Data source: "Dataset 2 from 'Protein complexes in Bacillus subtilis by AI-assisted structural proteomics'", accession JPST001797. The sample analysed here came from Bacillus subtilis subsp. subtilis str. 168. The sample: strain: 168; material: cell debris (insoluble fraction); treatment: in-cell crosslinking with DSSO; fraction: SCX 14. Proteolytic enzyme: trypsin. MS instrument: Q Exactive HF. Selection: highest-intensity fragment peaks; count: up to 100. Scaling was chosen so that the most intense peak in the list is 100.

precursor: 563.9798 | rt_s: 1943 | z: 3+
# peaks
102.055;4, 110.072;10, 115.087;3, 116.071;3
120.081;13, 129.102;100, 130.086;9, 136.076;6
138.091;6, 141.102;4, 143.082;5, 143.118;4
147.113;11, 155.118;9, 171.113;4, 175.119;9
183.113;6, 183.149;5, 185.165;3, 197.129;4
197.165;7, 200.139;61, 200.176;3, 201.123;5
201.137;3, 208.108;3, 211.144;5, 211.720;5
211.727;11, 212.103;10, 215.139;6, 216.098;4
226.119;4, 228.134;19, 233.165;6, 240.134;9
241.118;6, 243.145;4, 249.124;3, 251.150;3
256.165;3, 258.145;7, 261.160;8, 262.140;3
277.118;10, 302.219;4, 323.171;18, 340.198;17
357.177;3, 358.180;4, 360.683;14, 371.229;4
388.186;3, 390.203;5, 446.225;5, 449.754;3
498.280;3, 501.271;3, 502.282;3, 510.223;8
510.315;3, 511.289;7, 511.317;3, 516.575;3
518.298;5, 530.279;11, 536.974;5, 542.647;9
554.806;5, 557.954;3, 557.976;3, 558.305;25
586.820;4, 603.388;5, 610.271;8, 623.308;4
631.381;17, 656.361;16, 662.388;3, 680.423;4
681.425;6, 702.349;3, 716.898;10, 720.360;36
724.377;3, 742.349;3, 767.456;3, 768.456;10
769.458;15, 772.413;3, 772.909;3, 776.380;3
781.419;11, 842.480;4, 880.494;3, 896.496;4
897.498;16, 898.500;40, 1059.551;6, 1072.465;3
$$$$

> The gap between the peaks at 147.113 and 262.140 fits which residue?
The spacing of 115.027 matches aspartate (D), whose residue mass is 115.027.

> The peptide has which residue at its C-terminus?
It is lysine (K).

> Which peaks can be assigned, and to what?
- 102.06: imm. E
- 120.08: imm. F
- 129.10: y1-H2O
- 130.09: y1-NH3
- 147.11: y1
- 240.13: b2-H2O
- 241.12: b2-NH3
- 258.15: b2
- 262.14: y2
- 340.20: internal PNK
- 360.68: y6^2
- 388.19: b3-NH3
- 390.20: internal EFL
- 446.23: y4-CH4SO
- 498.28: y9-CH4SO^2
- 501.27: b4-NH3
- 510.22: y4
- 518.30: b4
- 530.28: y9^2
- 542.65: parent-CH4SO^3
- 557.98: parent-H2O^3
- 558.31: parent-NH3^3
- 586.82: y10^2
- 603.39: a5
- 623.31: y5
- 631.38: b5
- 656.36: y6-CH4SO
- 702.35: y6-H2O
- 716.90: y12^2
- 720.36: y6
- 772.41: b13^2
- 772.91: y13-NH3^2
- 781.42: y13^2
- 842.48: b7
- 898.50: y8-CH4SO
- 1059.55: y9

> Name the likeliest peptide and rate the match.
KEFLLPNKPLTM[Oxidation]DK
Confidence: almost certain

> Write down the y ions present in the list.
y1, y2, y4, y5, y6, y9, y10, y12 and y13.